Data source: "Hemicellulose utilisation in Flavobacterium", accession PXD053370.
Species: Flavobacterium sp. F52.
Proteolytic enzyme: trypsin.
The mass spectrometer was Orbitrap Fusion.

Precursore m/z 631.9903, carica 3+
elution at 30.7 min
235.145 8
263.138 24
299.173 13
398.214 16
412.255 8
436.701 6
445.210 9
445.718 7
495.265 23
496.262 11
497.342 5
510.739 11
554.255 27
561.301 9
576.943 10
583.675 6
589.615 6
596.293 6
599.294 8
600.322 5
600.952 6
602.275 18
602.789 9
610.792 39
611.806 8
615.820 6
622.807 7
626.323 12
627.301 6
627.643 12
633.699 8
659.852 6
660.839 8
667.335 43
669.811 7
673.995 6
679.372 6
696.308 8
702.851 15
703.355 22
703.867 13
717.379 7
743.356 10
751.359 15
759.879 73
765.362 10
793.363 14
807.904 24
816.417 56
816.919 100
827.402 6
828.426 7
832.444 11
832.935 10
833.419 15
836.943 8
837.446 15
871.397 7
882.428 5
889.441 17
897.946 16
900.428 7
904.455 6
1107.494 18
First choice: VYINALLSMQEHPHNK, highly likely, 95%
Theoretical neutral mass: 1892.9567 Da
Precursor error: -4.0 ppm
Bond coverage: 11 of 15
Neutral mass: 1892.949 Da
Fragment matches:
| m/z | ion |
|---|---|
| 235.145 | a2 |
| 263.138 | b2 |
| 299.173 | internal-INA |
| 398.214 | y3 |
| 412.255 | internal-INAL |
| 436.701 | y7-NH3++ |
| 445.210 | y7++ |
| 495.265 | y4 |
| 510.739 | y8++ |
| 554.255 | y9++ |
| 561.301 | b5 |
| 602.275 | y10-NH3++ |
| 610.792 | y10++ |
| 626.323 | parent-NH3+++ |
| 667.335 | y11++ |
| 702.851 | y12++ |
| 703.355 | y12++ isotope |
| 743.356 | y6-H2O |
| 751.359 | y13-NH3++ |
| 759.879 | y13++ |
| 807.904 | y14-NH3++ |
| 816.417 | y14++ |
| 816.919 | y14++ isotope |
| 897.946 | y15++ |
| 1107.494 | y9 |